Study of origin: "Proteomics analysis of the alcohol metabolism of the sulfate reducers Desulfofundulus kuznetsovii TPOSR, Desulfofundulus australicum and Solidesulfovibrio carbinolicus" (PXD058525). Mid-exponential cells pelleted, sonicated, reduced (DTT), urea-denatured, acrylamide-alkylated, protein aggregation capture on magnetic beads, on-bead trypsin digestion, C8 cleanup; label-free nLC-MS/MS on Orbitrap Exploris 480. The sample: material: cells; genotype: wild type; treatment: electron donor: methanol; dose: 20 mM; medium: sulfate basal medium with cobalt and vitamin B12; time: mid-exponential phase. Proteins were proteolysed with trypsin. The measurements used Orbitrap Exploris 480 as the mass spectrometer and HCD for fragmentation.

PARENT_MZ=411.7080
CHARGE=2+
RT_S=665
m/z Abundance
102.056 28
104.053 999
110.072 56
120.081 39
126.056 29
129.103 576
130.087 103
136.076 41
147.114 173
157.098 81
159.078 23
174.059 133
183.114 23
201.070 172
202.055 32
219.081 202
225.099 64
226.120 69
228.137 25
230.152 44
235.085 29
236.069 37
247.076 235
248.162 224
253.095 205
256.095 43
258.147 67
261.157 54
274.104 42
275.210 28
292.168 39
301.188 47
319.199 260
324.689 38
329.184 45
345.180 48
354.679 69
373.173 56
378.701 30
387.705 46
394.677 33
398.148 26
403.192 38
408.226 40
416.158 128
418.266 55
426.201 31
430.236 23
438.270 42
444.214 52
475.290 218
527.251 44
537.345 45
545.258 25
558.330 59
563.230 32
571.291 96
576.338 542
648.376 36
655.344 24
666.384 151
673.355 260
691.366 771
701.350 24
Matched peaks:
y(1): 147.114
y(2): 248.162
y(3): 319.199
y(4): 418.266
y(5): 475.290
y(6): 576.338
y(7): 691.366
b(2): 247.076
y(1)-H2O: 129.103
y(1)-NH3: 130.087
y(2)-H2O: 230.152
y(3)-H2O: 301.188
y(6)-H2O: 558.330
y(7)-H2O: 673.355
a(2): 219.081
precursor-NH3^2: 403.192
int(GV): 157.098
int(TG): 159.078
int(GVA): 228.137
int(DTG-H2O): 256.095
int(TGV): 258.147
int(DTG): 274.104
int(TGVA): 329.184
int(DTGV): 373.173
imm M: 104.053
Call: MDTGVATK
P(correct): 0.99
Modifications: none; Formula: C33H59N9O13S; Matched intensity: 71%; Cleavages seen: 7 of 7; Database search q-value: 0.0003; Source protein: Malate dehydrogenase (C3Y92_04735, A0A4P6HIF0); Protein positions: 399-406; Observed mass: 821.401 Da; Specificity: one end was not made by the enzyme; Order not fixed by the main ion series: none